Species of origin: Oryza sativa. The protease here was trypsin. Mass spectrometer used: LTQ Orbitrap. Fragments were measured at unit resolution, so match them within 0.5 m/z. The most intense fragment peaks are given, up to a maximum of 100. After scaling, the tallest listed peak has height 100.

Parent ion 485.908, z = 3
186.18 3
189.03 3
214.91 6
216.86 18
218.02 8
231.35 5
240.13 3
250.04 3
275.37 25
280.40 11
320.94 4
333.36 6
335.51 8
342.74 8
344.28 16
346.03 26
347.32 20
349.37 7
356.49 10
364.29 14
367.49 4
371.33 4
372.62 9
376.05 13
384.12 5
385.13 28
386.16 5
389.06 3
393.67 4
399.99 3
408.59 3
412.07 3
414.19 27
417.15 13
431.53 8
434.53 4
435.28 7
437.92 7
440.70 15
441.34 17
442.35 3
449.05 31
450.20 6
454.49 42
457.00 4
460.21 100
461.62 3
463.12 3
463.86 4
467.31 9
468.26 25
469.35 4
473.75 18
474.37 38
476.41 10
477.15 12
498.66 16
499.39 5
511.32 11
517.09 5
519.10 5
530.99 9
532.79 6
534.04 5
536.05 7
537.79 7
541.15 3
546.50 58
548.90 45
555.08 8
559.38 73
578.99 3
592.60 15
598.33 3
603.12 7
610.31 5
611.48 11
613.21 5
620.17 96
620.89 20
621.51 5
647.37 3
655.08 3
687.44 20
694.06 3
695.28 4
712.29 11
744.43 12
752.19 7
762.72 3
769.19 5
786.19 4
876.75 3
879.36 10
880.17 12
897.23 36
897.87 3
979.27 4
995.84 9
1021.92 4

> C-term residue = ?
Lysine, written K.

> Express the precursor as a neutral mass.
Computed: 1454.702 Da. Method: (m/z − 1.00728) × 3.

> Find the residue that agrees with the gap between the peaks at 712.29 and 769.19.
Here the gap is 56.90, a match for glycine (G) with its residue mass of 57.02.

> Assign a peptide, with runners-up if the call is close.
DTFANYGQVIEAK
Posterior probability: 99%

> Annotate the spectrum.
y3 347.32 | y4 460.21 | y5 559.38 | y5^2+ 280.40 | y6 687.44 | y6^2+ 344.28 | y7 744.43 | y7^2+ 372.62 | y8^2+ 454.49 | y9^2+ 511.32 | b4 435.28 | b6 712.29 | b6^2+ 356.49 | b7 769.19 | b7^2+ 385.13 | b8 897.23 | b8^2+ 449.05 | b9^2+ 498.66 | b3-H2O 346.03 | b4-H2O 417.15 | b8-H2O 879.36 | a2 189.03 | b10-H2O^2+ or y10^2+ 546.50 | y11^2+ or b11^2+ 620.17

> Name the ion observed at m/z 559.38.
For m/z 559.38, the assignment is y5: the last 5 residues (VIEAK), charge 1+.